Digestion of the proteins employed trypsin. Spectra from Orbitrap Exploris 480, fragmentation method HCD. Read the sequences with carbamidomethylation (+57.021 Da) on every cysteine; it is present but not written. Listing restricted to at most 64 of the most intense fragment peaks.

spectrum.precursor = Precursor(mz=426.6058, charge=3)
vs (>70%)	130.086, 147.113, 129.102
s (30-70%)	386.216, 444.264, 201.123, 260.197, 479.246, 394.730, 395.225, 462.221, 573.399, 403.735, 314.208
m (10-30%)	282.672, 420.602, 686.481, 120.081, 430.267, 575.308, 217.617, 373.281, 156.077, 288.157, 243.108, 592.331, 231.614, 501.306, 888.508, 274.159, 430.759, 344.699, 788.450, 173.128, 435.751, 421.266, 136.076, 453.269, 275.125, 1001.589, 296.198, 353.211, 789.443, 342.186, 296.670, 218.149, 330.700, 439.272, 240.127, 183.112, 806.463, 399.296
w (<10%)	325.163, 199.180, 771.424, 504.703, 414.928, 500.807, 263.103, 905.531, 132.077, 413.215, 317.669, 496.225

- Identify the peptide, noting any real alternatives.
  QGRHLLTVLLK
Conf.: 0.99
Alternative assignments: none

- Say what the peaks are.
  129.102 → y(1)-H2O
130.086 → y(1)-NH3
147.113 → y(1)
173.128 → internal TV-CO
183.112 → internal TV-H2O
201.123 → internal TV
231.614 → b(4)-NH3^2+
240.127 → b(4)^2+
260.197 → y(2)
288.157 → b(5)-NH3^2+
296.198 → internal LTV-H2O
296.670 → b(5)^2+
314.208 → internal LTV
325.163 → b(3)-NH3
342.186 → b(3)
344.699 → b(6)-NH3^2+
353.211 → b(6)^2+
373.281 → y(3)
394.730 → b(7)-H2O^2+
395.225 → b(7)-NH3^2+
403.735 → b(7)^2+
420.602 → prec-H2O^3+
444.264 → b(8)-H2O^2+
453.269 → b(8)^2+
462.221 → b(4)-NH3
479.246 → b(4)
500.807 → b(9)-H2O^2+
573.399 → y(5)
575.308 → b(5)-NH3
592.331 → b(5)
686.481 → y(6)
788.450 → b(7)-H2O
789.443 → b(7)-NH3
806.463 → b(7)
888.508 → b(8)-NH3
905.531 → b(8)
1001.589 → b(9)-NH3